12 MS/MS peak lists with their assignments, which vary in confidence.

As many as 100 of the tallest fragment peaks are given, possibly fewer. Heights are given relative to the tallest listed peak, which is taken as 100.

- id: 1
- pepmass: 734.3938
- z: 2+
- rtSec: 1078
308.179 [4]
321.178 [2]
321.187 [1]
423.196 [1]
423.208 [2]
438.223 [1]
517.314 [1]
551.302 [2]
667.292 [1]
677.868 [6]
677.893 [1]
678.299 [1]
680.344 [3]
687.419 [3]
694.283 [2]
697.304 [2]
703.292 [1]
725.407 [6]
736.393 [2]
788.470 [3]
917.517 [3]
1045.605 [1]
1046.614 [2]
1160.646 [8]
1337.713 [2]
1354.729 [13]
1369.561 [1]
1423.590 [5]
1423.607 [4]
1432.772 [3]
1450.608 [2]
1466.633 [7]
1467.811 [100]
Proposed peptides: {"LH(+57.02)DKETGITQLR": "moderate, 75%", "other": "very weak, 25%"}
Ions assigned:
  308.18 b_2
  423.20 b_3
  517.31 y_4
  551.30 b_4
  677.87 y_11(2+)
  680.34 b_5
  687.42 y_6
  725.41 prec-18(2+)
  788.47 y_7
  917.52 y_8
  1045.61 y_9
  1160.65 y_10
  1337.71 y_11-17
  1354.73 y_11
  1467.81 prec

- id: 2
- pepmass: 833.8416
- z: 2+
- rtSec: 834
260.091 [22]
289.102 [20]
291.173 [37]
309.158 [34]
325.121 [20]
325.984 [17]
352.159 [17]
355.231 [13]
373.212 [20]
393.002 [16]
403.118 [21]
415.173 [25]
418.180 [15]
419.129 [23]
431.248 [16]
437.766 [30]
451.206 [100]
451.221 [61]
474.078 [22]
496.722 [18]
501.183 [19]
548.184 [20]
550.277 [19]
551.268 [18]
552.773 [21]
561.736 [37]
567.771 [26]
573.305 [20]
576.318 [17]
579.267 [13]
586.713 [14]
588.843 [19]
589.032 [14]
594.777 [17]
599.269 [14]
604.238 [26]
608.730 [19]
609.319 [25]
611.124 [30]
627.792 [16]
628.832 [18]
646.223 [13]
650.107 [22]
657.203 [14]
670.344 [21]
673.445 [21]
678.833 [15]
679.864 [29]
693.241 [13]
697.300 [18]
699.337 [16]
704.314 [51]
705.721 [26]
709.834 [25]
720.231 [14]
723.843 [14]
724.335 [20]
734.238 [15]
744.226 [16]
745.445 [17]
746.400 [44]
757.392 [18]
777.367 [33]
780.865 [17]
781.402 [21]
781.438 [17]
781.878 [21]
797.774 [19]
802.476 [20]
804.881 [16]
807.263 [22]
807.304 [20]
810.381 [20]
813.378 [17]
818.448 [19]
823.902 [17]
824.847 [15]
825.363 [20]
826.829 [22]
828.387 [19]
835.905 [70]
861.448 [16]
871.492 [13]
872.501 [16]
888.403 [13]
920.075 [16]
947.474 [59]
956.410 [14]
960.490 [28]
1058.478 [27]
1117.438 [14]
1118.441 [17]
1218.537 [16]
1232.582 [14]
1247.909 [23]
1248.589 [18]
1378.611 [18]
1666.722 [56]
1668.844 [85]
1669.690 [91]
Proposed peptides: {"(+57.02)-DSC(+57.02)QGDSGGPVVC(+57.02)SGK": "very weak, 35%", "other": "moderate, 65%"}
Ions assigned:
  260.09 b_2
  291.17 y_3
  451.21 y_4
  548.18 b_4
  550.28 y_5
  704.31 y_14(2+)
  720.23 b_6
  746.40 y_7
  807.26 b_7
  824.85 prec-18(2+)
  947.47 y_10
  1117.44 b_11
  1118.44 b_11 13C

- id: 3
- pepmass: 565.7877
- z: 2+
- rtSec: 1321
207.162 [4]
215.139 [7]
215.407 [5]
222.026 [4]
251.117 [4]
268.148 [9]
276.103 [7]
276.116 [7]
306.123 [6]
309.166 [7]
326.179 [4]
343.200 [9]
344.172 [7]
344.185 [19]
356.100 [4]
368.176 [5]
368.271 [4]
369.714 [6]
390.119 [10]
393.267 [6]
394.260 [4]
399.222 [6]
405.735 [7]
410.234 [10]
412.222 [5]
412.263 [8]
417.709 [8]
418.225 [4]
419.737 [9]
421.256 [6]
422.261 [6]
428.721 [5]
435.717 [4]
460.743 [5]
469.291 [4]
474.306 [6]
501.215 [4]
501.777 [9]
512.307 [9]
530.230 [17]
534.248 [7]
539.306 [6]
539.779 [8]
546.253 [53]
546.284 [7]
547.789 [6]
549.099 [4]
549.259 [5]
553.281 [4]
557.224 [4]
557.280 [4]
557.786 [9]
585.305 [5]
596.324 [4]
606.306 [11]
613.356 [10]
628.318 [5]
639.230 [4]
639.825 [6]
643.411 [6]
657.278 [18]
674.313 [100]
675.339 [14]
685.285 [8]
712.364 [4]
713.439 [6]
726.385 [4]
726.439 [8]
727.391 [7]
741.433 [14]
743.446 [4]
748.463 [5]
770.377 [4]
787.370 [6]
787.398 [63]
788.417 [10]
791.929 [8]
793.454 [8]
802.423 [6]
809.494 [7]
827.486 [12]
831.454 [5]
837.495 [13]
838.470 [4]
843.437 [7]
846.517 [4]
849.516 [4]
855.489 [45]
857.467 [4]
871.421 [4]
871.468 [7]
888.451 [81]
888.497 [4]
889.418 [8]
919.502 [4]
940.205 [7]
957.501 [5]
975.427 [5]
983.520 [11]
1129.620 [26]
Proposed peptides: {"ELTLQRNPC(+57.02)": "very strong, 99%"}
Ions assigned:
  215.14 a_2
  276.10 y_2
  326.18 b_3-18
  343.20 internal TLQ
  344.19 b_3
  419.74 b_7-17(2+)
  435.72 y_7-18(2+)
  546.25 y_4
  557.28 prec-17(2+)
  657.28 y_5-17
  674.31 y_5
  713.44 a_6
  741.43 b_6
  770.38 y_6-17
  787.40 y_6
  827.49 a_7
  855.49 b_7
  871.42 y_7-17
  888.45 y_7
  983.52 y_8-18

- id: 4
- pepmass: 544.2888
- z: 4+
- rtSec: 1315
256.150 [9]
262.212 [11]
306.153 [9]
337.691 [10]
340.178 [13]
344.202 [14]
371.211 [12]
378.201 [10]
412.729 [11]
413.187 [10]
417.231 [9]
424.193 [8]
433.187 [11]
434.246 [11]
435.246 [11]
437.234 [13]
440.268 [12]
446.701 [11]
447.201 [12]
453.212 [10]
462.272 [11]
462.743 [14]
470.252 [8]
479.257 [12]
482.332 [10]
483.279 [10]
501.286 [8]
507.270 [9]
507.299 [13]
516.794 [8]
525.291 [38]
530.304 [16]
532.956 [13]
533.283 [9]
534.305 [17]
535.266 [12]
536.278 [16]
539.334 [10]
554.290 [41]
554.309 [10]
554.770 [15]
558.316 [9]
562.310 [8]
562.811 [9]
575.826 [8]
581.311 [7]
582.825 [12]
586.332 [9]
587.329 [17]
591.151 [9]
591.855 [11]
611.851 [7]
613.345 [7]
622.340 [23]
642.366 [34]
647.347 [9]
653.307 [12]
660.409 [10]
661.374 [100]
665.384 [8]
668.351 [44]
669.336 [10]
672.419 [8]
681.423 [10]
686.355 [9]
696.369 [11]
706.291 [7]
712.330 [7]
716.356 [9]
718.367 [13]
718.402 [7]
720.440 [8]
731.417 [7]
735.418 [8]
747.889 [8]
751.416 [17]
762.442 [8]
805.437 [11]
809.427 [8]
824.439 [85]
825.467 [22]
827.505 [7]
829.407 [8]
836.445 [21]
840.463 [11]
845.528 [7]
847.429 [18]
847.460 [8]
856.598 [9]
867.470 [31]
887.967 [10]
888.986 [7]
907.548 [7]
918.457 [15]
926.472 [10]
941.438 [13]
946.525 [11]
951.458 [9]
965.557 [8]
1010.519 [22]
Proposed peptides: {"TVAKPK(+57.02)GPSGSPWYGSDRVK": "very weak, 15%", "(+57.02)-TVAKPKGPSGSPWYGSDRVK": "very weak, 10%", "TVAK(+57.02)PKGPSGSPWYGSDRVK": "very weak, 10%", "other": "moderate, 65%"}
Too few site-determining ions to place the modification firmly.
Ions assigned, assuming the first:
  371.21 internal DRV
  412.73 y_7(2+)
  462.27 b_9(2+)
  525.29 b_11-18(2+)
  534.31 b_11(2+)
  554.29 y_9(2+)
  581.31 internal PK(+57.02)GPSG
  582.83 b_12(2+)
  586.33 y_5-18
  587.33 y_5-17
  661.37 y_6
  706.29 internal PWYGSD
  718.37 y_13(2+)
  824.44 y_7
  887.97 y_16(2+)
  1010.52 y_8

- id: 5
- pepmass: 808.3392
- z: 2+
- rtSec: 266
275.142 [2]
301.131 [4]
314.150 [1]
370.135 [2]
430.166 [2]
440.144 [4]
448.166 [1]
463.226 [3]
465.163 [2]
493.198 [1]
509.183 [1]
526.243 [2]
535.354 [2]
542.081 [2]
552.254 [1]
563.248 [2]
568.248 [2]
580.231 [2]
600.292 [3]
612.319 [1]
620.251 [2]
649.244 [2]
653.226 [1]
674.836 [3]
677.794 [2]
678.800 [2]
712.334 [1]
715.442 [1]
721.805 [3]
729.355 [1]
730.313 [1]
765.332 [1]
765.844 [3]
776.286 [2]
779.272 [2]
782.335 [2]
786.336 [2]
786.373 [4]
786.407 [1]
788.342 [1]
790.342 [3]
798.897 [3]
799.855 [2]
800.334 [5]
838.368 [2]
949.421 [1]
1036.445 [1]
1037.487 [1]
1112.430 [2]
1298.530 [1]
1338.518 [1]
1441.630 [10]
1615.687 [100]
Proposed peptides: {"SSSGSSSSYGQ(+0.98)HGSGSR": "moderate, 80%", "other": "very weak, 20%"}
Ions assigned:
  463.23 y_5
  493.20 b_6
  580.23 b_7
  600.29 y_6
  649.24 b_14(2+)
  677.79 y_14(2+)
  786.34 y_8
  949.42 y_9
  1036.45 y_10
  1441.63 y_15

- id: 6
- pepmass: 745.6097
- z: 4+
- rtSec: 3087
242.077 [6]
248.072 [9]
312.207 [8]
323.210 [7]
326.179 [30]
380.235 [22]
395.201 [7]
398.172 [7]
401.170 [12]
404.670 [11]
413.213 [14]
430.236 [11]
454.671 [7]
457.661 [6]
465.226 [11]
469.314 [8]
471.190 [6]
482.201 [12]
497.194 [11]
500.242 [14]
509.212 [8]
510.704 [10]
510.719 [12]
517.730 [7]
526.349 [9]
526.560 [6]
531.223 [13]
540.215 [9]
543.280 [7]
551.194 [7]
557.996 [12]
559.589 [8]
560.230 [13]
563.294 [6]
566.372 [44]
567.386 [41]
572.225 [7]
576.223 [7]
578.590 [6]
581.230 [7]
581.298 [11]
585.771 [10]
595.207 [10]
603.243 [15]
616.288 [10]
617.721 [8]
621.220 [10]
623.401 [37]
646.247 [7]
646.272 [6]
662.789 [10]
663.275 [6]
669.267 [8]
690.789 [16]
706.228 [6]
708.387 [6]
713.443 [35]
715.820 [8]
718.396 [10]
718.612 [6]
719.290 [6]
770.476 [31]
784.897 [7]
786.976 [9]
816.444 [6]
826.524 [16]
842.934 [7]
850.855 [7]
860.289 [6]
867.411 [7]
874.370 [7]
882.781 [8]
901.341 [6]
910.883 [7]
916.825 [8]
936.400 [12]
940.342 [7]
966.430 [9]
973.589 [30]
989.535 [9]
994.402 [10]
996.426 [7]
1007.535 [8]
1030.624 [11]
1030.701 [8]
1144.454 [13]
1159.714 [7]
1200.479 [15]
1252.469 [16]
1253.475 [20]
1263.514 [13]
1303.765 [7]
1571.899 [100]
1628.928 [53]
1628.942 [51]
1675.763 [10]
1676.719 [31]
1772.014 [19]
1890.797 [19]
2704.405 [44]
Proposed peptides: no peptide assigned

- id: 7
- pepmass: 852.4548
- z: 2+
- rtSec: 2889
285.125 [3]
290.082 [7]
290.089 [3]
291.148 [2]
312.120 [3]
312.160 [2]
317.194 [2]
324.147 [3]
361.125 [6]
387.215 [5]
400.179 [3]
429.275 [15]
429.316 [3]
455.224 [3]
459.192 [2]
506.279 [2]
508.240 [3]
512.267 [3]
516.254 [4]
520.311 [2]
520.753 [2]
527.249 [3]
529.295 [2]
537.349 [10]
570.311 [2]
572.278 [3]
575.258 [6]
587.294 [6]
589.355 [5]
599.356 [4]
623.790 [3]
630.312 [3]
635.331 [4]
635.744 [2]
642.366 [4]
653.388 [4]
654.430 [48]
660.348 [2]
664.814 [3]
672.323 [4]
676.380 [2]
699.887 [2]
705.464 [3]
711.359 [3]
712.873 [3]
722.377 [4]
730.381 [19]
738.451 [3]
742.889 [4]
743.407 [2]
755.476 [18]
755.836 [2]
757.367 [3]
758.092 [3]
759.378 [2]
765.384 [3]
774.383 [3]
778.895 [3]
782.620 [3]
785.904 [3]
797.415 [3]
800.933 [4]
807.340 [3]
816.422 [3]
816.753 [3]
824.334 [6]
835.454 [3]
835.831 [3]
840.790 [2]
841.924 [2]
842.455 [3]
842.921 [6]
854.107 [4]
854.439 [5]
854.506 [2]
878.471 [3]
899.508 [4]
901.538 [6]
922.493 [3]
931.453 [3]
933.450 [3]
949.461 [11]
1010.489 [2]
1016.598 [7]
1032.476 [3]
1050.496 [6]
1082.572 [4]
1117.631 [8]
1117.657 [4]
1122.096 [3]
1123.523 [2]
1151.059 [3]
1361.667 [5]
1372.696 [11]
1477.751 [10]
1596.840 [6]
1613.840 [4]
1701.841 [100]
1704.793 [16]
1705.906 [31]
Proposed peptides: {"LIC(+57.02)EATNFTPKPITV": "very strong, 99%"}
Ions assigned:
  387.22 b_3
  429.28 y_4
  516.25 b_4
  537.35 internal PKPIT
  587.29 b_5
  654.43 y_6
  730.38 y_13-18(2+)
  738.45 y_7-17
  743.41 b_13(2+)
  755.48 y_7
  931.45 b_8-18
  949.46 b_8
  1016.60 y_9
  1032.48 b_9-18
  1050.50 b_9
  1117.63 y_10
  1372.70 b_12
  1477.75 y_13

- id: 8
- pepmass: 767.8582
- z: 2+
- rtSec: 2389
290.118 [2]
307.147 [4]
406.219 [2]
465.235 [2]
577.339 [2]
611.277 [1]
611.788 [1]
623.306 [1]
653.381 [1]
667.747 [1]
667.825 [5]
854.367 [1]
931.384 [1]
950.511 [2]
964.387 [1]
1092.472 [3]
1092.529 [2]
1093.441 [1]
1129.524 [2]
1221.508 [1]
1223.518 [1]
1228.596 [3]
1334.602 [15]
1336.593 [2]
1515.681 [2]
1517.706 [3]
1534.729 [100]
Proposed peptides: {"SILEGSDEYLVC(+57.02)K and a sodium ion in place of a proton (+21.982 Da), position not fixed by the fragments": "weak, 40%", "other": "weak, 60%"}
Ions assigned:
  290.12 y_2-17
  307.15 y_2
  406.22 y_3
  931.38 y_7-17
  1092.47 y_9
  1129.52 b_10
  1221.51 y_10
  1228.60 b_11
  1334.60 y_11
  1534.73 prec

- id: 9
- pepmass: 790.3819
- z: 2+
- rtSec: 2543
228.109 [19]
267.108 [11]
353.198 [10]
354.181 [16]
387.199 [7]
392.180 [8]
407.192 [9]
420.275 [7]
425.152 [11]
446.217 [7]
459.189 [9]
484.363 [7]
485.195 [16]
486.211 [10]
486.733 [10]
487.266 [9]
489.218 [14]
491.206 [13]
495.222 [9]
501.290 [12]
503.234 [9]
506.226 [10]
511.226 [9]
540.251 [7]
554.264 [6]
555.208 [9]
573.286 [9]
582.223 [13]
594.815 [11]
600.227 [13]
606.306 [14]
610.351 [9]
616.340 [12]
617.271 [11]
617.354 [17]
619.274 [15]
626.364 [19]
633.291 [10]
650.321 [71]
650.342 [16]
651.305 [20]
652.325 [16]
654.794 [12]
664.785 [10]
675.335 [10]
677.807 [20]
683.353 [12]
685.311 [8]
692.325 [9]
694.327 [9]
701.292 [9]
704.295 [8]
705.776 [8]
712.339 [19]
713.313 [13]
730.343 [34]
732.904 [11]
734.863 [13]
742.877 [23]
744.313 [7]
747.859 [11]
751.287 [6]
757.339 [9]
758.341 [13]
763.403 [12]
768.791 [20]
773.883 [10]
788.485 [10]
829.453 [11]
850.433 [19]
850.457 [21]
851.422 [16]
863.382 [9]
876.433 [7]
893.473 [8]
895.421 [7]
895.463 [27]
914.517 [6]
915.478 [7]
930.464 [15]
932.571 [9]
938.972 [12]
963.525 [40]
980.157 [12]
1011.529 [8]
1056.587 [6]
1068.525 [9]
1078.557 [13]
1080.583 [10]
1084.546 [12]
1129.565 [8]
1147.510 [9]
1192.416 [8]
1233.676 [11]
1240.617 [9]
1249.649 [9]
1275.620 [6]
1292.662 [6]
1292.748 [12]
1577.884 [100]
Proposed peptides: {"SAESQNISLPFAC(+57.02)R": "strong, 90%"}
Ions assigned:
  600.23 b_6-17
  617.27 b_6
  633.29 y_5-17
  650.32 y_5
  712.34 b_7-18
  713.31 b_7-17
  730.34 b_7
  763.40 y_6
  850.43 y_7
  930.46 b_9
  963.53 y_8
  1275.62 y_11-17
  1292.66 y_11

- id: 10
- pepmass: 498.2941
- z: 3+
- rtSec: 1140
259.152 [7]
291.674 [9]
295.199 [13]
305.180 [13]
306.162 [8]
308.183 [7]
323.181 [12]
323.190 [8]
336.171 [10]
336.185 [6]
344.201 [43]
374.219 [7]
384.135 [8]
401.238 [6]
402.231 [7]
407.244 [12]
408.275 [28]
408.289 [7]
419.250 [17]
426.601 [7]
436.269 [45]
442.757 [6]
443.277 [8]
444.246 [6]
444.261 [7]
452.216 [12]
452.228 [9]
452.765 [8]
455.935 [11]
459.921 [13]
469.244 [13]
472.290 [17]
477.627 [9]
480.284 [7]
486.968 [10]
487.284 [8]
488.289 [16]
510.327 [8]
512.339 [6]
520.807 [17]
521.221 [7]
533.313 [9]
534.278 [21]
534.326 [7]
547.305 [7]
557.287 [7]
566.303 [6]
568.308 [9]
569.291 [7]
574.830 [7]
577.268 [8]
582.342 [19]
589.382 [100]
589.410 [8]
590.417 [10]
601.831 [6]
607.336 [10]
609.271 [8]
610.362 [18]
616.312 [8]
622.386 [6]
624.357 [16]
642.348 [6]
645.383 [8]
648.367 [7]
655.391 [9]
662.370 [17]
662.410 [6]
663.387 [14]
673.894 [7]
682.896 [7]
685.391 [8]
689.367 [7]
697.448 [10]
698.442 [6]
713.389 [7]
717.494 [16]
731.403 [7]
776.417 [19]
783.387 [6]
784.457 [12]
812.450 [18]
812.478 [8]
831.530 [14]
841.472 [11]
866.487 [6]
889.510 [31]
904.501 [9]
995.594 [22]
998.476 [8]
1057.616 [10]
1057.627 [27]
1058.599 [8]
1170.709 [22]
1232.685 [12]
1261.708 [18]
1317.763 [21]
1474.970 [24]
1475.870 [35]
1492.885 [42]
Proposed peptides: {"KGHLPENKPFVVK": "very strong, 99%"}
Ions assigned:
  305.18 b_3-18
  306.16 b_3-17
  323.18 b_3
  344.20 internal PFV
  408.28 a_4
  419.25 b_4-17
  436.27 b_4
  444.25 b_8-17(2+)
  452.77 b_8(2+)
  469.24 internal PENK
  520.81 y_9-17(2+)
  533.31 b_5
  566.30 b_10-17(2+)
  574.83 b_10(2+)
  589.38 y_5
  624.36 b_11(2+)
  645.38 y_11-18(2+)
  662.37 b_6
  673.89 b_12(2+)
  682.90 y_12(2+)
  776.42 b_7
  831.53 y_7
  904.50 b_8
  1057.62 y_9
  1170.71 y_10
  1492.89 prec

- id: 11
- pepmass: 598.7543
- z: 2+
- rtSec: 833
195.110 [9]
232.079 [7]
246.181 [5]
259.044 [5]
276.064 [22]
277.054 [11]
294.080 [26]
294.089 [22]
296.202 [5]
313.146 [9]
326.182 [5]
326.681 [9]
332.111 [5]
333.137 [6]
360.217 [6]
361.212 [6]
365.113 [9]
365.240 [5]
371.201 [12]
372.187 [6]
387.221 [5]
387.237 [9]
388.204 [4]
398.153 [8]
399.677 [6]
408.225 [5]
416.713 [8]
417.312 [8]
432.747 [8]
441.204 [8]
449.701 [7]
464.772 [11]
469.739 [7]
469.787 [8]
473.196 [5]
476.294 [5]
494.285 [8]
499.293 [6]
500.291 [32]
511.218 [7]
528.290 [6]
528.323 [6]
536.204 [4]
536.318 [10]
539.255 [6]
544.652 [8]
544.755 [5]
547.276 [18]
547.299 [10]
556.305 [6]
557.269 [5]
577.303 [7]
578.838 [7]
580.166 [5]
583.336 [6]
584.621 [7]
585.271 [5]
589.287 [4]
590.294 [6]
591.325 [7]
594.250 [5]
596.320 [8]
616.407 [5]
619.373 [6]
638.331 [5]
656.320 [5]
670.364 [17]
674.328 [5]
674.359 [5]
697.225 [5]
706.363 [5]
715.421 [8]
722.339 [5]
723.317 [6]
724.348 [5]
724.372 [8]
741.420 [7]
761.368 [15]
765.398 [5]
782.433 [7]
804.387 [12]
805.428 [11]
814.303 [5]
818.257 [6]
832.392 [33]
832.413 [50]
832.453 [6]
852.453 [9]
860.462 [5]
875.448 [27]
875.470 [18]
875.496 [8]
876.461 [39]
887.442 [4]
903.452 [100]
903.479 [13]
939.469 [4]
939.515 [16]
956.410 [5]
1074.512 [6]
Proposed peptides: {"RTEITC(+57.02)AAC(+57.02)D": "weak, 40%", "other": "weak, 60%"}
Ions assigned:
  276.06 y_2-18
  294.08 y_2
  365.11 y_3
  372.19 b_6-18(2+)
  416.71 b_7(2+)
  500.29 b_4
  583.34 b_5-18
  697.23 y_6
  761.37 b_6
  832.39 b_7
  875.45 a_8
  903.45 b_8

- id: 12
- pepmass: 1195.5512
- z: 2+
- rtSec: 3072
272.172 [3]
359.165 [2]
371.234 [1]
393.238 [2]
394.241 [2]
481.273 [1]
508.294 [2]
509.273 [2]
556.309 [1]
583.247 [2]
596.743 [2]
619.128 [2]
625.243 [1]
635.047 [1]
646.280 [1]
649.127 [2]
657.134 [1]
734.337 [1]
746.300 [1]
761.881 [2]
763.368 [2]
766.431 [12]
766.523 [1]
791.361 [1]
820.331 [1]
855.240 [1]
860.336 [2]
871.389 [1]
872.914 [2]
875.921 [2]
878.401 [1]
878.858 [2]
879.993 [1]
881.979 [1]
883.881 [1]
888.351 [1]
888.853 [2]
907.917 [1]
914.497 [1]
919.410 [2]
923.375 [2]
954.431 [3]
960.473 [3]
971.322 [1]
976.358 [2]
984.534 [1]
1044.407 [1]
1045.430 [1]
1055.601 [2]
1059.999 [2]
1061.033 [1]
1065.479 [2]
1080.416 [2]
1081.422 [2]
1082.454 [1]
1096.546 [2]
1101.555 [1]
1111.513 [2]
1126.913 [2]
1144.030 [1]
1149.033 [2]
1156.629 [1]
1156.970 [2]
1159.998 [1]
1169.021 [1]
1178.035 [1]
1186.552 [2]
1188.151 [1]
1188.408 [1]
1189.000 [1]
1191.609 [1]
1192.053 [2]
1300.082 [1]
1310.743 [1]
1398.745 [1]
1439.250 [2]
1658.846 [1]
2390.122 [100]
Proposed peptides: {"EAASN(+0.98)GNSSSSSPASAAFPLYFAR": "weak, 50%", "EAASNGN(+0.98)SSSSSPASAAFPLYFAR": "very weak, 10%", "other": "weak, 40%"}
Too few site-determining ions to place the modification firmly.
Ions assigned, assuming the first:
  766.43 y_6
  976.36 b_11-17
  984.53 y_8
  1060.00 y_21(2+)
  1080.42 b_12
  1081.42 b_12 13C
  1186.55 prec-18(2+)
  2390.12 prec

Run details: The sample was taken from Arabidopsis thaliana. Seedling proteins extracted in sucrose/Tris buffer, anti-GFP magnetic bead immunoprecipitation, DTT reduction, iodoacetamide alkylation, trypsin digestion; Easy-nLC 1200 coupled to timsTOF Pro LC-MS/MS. The peptides result from digestion with trypsin. Data were collected with CID fragmentation on timsTOF Pro.